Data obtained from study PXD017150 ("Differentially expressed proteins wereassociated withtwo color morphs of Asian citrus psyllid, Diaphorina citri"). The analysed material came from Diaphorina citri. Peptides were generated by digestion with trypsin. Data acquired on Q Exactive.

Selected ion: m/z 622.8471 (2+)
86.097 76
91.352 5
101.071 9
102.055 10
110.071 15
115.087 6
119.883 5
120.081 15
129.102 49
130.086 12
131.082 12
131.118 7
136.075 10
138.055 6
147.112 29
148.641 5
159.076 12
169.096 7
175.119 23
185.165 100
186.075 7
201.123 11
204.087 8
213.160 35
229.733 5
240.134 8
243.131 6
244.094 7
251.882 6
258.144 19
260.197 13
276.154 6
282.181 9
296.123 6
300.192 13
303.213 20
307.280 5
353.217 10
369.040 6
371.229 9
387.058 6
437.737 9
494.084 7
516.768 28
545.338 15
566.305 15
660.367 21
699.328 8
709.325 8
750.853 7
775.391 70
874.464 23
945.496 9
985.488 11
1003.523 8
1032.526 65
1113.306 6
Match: LVSAVN[+0.9840]DIEKR
Estimated probability: 0.99
Next best: none
Chemical formula: C53H93N15O19; Calculated monoisotopic mass: 1243.6772 Da; Matched intensity: 66%; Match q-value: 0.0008; From protein: arginine kinase (LOC103508767, A0A3Q0J1H2); Residues: 276-286; Protein's organism: Diaphorina citri; Neutral mass: 1243.680 Da; Stretches of unproven order: I8-E9
Peak assignments: 175.119 y1; 303.213 y2; 545.338 y4; 660.367 y5; 775.391 y6; 874.464 y7; 437.737 y7^2; 945.496 y8; 1032.526 y9; 516.768 y9^2; 566.305 y10^2; 213.160 b2; 300.192 b3; 371.229 b4; 282.181 b3-18; 353.217 b4-18; 185.165 a2; 131.082 SA-28 internal; 159.076 SA internal; 240.134 EK-18 internal; 243.131 IE internal; 258.144 EK internal; 86.097 immonium L/I; 102.055 immonium E